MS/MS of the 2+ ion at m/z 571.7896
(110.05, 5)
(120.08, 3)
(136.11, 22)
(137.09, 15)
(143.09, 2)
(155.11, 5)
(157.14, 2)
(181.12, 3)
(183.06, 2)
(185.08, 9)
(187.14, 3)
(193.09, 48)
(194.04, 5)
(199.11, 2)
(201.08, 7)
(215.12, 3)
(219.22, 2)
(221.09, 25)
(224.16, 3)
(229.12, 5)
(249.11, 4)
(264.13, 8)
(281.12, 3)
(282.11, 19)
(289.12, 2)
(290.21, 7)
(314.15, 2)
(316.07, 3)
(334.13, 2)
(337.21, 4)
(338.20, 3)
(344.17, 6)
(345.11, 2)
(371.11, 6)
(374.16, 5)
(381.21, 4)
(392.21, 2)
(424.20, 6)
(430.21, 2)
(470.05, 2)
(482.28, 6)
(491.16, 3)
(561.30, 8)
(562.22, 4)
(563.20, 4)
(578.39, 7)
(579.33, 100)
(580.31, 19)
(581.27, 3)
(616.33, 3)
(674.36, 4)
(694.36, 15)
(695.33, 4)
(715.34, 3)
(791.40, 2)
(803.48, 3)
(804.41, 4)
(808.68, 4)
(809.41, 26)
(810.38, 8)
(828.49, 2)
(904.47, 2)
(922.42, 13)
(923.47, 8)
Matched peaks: [(136.11, "immonium Y"), (185.08, "y1"), (193.09, "a2"), (221.09, "b2"), (264.13, "y2-H2O"), (282.11, "y2"), (290.21, "y5++"), (316.07, "b3-H2O"), (334.13, "b3"), (381.21, "y3"), (482.28, "y4"), (561.30, "y5-H2O"), (579.33, "y5"), (580.31, "y5 13C"), (694.36, "y6"), (695.33, "y6 13C"), (791.40, "y7-H2O"), (809.41, "y7"), (810.38, "y7 13C"), (904.47, "y8-H2O"), (922.42, "y8"), (923.47, "y8 13C")]
Candidates, best first:
- GYLDDPTVPR[Label:13C(6)15N(4)] (99%)
Calculated monoisotopic mass: 1141.5643 Da
Precursor error: +0.3 ppm
Intensity explained: 69%
Bonds covered: 8 of 9
Protein match: Glucose-6-phosphate 1-dehydrogenase (G6PD, P11413)
Taxon: Homo sapiens
Order not fixed by the main ion series: G1-Y2

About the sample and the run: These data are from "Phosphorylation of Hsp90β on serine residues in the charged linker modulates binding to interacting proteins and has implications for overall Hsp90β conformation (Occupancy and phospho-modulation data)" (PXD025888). The sample was taken from Homo sapiens. Instrument = Orbitrap Fusion. The fragment scans are low resolution (about ±0.5 m/z).